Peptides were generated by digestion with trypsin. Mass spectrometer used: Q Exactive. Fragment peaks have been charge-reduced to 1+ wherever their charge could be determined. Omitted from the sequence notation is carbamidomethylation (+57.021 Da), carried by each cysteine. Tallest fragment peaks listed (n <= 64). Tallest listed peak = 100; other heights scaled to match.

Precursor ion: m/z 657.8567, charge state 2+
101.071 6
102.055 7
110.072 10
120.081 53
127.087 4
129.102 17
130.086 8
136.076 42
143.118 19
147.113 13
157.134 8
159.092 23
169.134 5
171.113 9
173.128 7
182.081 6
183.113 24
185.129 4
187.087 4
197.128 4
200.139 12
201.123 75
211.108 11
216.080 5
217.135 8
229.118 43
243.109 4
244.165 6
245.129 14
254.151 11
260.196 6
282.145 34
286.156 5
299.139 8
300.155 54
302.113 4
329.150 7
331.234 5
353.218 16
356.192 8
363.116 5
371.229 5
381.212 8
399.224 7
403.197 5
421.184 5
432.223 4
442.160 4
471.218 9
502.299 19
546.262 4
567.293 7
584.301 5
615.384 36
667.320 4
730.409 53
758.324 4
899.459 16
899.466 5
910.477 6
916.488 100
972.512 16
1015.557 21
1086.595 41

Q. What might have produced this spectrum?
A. EVAVWDLGNALK
Estimated confidence: very strong

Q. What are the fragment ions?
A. 916.488 (y8), 201.123 (a2), 300.155 (b3), 730.409 (y7), 229.118 (b2), 1086.595 (y10), 615.384 (y6), 282.145 (b3-H2O), 159.092 (imm W), 1015.557 (y9), 143.118 (VA-CO internal), 502.299 (y5), 129.102 (y1-H2O), 899.459 (y8-NH3), 147.113 (y1), 211.108 (b2-H2O), 171.113 (VA internal), 381.212 (b4-H2O), 157.134 (AL-CO internal), 130.086 (y1-NH3), 356.192 (LGNA internal), 567.293 (b5-H2O), 102.055 (a1), 399.224 (b4), 260.196 (y2), 371.229 (a4), 286.156 (VW internal), 331.234 (y3), 302.113 (WD internal), 243.109 (GNA internal), 185.129 (AL internal)

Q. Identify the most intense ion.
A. m/z 916.488 corresponds to y8, i.e. the last 8 residues (WDLGNALK), charge 1+.

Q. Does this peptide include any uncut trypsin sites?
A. No missed cleavages.

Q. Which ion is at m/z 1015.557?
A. Peak at m/z 1015.557, assigned y9: the last 9 residues (VWDLGNALK), charge 1+.

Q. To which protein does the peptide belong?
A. Coronin (NEMVEDRAFT_v1g206544, A7S473), residues 251 to 262.